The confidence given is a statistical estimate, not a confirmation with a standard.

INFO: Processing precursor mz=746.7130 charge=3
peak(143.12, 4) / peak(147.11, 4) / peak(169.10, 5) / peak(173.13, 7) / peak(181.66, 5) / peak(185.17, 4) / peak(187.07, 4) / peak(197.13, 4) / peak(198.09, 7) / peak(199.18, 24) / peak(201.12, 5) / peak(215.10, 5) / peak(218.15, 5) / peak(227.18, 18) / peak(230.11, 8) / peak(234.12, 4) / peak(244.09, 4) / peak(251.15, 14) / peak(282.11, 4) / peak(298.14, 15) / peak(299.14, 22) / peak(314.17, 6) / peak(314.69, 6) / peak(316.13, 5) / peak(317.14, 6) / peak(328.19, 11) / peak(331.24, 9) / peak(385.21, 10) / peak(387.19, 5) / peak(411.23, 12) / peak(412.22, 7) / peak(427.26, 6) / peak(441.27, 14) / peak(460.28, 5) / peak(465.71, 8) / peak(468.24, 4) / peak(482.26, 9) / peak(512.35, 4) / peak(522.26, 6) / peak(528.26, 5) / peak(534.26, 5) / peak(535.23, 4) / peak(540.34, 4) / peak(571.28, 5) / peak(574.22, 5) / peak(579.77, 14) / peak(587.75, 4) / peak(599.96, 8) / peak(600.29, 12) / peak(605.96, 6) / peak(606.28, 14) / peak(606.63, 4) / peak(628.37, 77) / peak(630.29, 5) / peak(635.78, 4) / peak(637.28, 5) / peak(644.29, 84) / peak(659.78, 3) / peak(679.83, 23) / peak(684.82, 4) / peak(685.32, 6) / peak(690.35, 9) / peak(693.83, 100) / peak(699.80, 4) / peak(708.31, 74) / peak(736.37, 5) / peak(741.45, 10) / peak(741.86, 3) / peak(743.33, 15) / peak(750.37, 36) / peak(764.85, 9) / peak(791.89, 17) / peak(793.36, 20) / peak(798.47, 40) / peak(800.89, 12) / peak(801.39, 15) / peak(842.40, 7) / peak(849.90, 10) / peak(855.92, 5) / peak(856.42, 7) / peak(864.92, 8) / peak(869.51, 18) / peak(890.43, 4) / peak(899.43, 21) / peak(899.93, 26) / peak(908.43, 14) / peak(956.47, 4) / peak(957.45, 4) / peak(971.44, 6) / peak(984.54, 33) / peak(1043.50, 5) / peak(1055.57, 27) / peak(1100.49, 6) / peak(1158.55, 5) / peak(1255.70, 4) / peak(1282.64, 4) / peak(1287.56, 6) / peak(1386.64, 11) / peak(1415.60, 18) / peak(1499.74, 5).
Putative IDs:
* LLVDVIGLPW[+31.9898]EEVHAEAC[+57.0215]R | 0.90
PTMs: dioxidation on W10 and carbamidomethylation on C18
Elemental formula: C99H156N26O31S
Calculated mass: 2237.1151 Da
Mass error: +0.9 ppm
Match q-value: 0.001
Explained peaks: {"y(11)^2": 708.31, "y(15)^2 13C": 899.93, "a(2)": 199.18, "y(15)^2": 899.43, "y(13)^2": 793.36, "b(2)": 227.18, "y(11)": 1415.60, "y(6)": 743.33, "y(5)": 606.28, "b(4)": 441.27, "int LVD": 328.19, "y(14)^2": 849.90, "int DVIG": 385.21, "y(12)^2": 764.85, "y(7)": 842.40, "y(8)": 971.44, "int VDV": 314.17, "int LVDV": 427.26, "y(9)": 1100.49, "int PW[+31.9898]EE": 574.22, "y(11)-NH3^2": 699.80, "y(4)": 535.23, "a(5)": 512.35, "b(5)": 540.34, "y(15)-H2O^2": 890.43, "y(10)^2": 659.78}

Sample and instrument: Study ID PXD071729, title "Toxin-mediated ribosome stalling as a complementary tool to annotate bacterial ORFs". Sample origin: Mycobacterium tuberculosis H37Rv. Proteolysis was carried out with trypsin. For these measurements the instrument was Orbitrap Eclipse.